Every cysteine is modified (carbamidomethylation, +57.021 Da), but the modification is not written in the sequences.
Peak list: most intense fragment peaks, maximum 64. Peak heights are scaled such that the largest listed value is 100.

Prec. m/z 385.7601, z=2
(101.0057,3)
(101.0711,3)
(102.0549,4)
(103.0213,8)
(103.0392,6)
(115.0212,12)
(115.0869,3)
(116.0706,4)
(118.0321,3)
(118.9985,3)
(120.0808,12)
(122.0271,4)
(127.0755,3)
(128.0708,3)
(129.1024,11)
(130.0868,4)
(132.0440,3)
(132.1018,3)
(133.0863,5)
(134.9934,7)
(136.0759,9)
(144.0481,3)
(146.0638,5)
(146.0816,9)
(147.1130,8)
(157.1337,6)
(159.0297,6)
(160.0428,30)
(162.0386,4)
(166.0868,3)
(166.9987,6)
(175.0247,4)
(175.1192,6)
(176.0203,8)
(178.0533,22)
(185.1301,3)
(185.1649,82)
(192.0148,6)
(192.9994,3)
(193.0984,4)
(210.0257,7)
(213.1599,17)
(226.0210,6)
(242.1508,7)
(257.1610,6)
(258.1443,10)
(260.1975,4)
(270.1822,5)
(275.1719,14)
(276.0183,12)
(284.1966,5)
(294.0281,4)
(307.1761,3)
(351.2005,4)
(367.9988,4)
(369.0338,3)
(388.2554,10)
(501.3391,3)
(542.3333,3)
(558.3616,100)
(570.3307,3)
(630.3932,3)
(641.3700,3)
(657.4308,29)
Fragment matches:
Q immonium 101.0711
y1-H2O 129.1024
y1-NH3 130.0868
y1 147.1130
a2 185.1649
b2 213.1599
internal-IQ 242.1508
y2-H2O 257.1610
y2-NH3 258.1443
b3 270.1822
y2 275.1719
internal-GLI 284.1966
y3 388.2554
y4 501.3391
y5 558.3616
y6 657.4308
Suggested sequence: LVGLIQK
Conf.: high
Could also be: none
Modified residues: none
Formula: C36H67N9O9
Theoretical neutral mass: 769.5062 Da
Precursor mass error: -0.7 ppm
Cleavages seen: 6 of 6
Taxon: Homo sapiens
Neutral mass: 769.506 Da
Cleavage: one end was not made by the enzyme
Residues whose order the peaks leave open: none

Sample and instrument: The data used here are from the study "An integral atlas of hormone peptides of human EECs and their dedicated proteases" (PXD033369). Organism of origin: Homo sapiens. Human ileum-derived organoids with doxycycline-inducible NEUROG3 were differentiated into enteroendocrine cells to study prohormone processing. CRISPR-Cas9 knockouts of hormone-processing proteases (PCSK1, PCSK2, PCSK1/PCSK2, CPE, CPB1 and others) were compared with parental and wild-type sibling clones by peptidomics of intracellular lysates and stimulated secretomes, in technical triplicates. The digesting enzyme was trypsin. MS instrument: Orbitrap Exploris 480.